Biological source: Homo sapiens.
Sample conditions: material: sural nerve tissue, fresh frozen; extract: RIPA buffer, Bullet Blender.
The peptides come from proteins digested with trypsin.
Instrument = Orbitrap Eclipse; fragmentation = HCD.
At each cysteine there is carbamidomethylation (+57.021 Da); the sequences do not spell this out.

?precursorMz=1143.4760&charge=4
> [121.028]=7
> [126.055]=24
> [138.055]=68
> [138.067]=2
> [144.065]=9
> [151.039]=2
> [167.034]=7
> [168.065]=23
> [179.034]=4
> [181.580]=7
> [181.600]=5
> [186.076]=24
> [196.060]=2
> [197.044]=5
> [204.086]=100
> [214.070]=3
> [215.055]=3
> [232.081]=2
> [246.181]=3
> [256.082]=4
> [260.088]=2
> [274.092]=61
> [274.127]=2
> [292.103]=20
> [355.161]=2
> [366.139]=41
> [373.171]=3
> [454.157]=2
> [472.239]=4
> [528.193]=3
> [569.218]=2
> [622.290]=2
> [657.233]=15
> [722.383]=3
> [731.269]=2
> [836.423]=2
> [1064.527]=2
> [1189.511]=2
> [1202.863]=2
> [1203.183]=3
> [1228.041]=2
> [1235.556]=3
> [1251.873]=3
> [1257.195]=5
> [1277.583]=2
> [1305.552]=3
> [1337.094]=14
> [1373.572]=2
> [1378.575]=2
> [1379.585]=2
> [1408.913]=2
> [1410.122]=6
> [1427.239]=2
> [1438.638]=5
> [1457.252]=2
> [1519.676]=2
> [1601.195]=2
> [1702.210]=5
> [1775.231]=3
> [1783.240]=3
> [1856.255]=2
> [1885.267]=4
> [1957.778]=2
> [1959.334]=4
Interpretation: DGSIVIHNLDYSDN(+2100.76)GTFTCDVK (confidence 90%)
Elemental formula: C186H292N34O96S; Calculated monoisotopic mass: 4569.8733 Da; Mass error: +0.3 ppm; Cleavages seen: 8 of 21; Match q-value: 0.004; Neutral mass: 4569.875 Da; Stretches of unproven order: D1-S3, I6-H7, L9-D10, Y11-F17, T18-D20, V21-K22
Fragment matches:
246.181	y2
622.290	y5
260.088	b3
373.171	b4
472.239	b5
722.383	b7
836.423	b8
1064.527	b10
355.161	b4-H2O
138.055	HexNAc fragment
144.065	HexNAc fragment
168.065	HexNAc-2H2O
186.076	HexNAc-H2O
204.086	HexNAc
274.092	NeuAc-H2O
292.103	NeuAc
366.139	HexHexNAc
528.193	Hex2HexNAc
657.233	HexHexNAcNeuAc
1235.556	Y0^2
1337.094	Y1^2
1410.122	Y1+Fuc^2
1438.638	Y2^2
1519.676	Y3^2